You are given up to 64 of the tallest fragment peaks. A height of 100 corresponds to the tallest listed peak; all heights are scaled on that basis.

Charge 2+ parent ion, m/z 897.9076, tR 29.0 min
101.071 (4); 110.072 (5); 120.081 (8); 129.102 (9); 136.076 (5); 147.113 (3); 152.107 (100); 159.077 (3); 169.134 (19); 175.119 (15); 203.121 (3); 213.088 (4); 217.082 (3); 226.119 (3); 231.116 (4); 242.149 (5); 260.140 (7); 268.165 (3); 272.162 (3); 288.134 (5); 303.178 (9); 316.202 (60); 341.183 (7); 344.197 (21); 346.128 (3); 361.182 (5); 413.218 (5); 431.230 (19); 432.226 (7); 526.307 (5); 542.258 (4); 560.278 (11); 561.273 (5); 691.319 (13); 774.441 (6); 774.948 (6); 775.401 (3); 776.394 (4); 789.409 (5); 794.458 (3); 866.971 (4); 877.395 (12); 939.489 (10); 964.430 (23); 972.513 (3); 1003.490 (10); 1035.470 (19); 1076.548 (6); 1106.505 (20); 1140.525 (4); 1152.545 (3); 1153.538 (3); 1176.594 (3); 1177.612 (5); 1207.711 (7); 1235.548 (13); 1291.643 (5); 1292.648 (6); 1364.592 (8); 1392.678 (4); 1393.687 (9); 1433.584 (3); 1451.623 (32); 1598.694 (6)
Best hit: K[Crotonyl]FSEEAASWMQEQR, firm, 99%
Modified residues: crotonylation on K1
Elemental formula: C78H115N21O26S
Calculated monoisotopic mass: 1793.8043 Da
Mass error: -2.0 ppm
Bonds covered: 13 of 13
Taxon: Escherichia coli
Stretches of unproven order: none
Fragment matches: 316.202 (a2) | 1451.623 (y12) | 964.430 (y7) | 344.197 (b2) | 1106.505 (y9) | 431.230 (b3) | 1035.470 (y8) | 169.134 (a1) | 175.119 (y1) | 691.319 (y5) | 1235.548 (b10) | 877.395 (y6) | 560.278 (b4) | 303.178 (y2) | 120.081 (imm(F)) | 1364.592 (y11) | 432.226 (y3) | 1598.694 (y13) | 413.218 (b3-H2O) | 542.258 (b4-H2O) | 101.071 (imm(Q)) | 159.077 (int AS) | 346.128 (int SEE) | 217.082 (int SE)

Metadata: Material from Escherichia coli was analysed. Recorded for this sample: material: whole-cell protein; genotype: wild type; extract: crotonyl-lysine peptide enrichment. Enzyme used for proteolysis: trypsin. These are HCD spectra acquired on Q Exactive.